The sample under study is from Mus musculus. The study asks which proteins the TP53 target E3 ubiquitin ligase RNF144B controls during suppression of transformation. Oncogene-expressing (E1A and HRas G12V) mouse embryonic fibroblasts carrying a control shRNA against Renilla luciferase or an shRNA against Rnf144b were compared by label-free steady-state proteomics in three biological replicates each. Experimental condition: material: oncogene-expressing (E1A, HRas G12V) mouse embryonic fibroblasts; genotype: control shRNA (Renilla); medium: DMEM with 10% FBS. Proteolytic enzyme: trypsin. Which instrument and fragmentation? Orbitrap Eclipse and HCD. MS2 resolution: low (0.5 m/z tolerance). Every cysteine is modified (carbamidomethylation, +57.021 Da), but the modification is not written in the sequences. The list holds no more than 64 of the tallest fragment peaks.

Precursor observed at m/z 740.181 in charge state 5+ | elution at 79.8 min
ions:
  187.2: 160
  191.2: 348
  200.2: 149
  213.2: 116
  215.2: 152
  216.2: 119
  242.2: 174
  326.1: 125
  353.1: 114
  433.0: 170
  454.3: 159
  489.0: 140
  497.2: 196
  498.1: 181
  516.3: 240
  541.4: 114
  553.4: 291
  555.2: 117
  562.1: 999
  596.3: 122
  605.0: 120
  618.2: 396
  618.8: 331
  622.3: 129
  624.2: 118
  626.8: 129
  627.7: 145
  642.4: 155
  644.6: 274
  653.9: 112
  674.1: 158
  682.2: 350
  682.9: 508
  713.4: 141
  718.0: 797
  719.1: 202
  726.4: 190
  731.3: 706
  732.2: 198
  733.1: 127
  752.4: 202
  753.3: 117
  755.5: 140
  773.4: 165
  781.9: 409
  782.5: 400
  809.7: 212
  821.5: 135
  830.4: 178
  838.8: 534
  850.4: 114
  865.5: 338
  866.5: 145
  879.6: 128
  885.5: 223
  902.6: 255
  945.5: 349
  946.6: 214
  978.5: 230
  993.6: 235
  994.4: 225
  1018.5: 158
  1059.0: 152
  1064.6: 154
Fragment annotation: y2+ = 191.2, y5+ = 516.3, y7+ = 731.3, y8+ = 830.4, y9+ = 945.5, b2+ = 242.2, b6+ = 752.4, b7+ = 865.5, b8+ = 993.6, b9++ = 562.1, b10++ = 618.2, b12++ = 718.0, b13++ = 781.9, b14++ = 838.8, y7-H2O+ = 713.4, y7+ iso1 = 732.2, b6+ iso1 = 753.3, b7+ iso1 = 866.5, y9+ iso1 = 946.6
First choice: KLHDEEIQELQAQIQEQHVQIDVDVSKPDLTA - 0.99
PTMs: none
Molecular formula: C159H258N44O57
Monoisotopic mass: 3695.8642 Da
Source protein: Vimentin (Vim, P20152)
Residues: 236-267
Peptide ends: one end was not made by the enzyme
Stretches of unproven order: K1-L2, H3-E6, Q11-A12, Q15-V23, S26-K27, P28-L30, T31-A32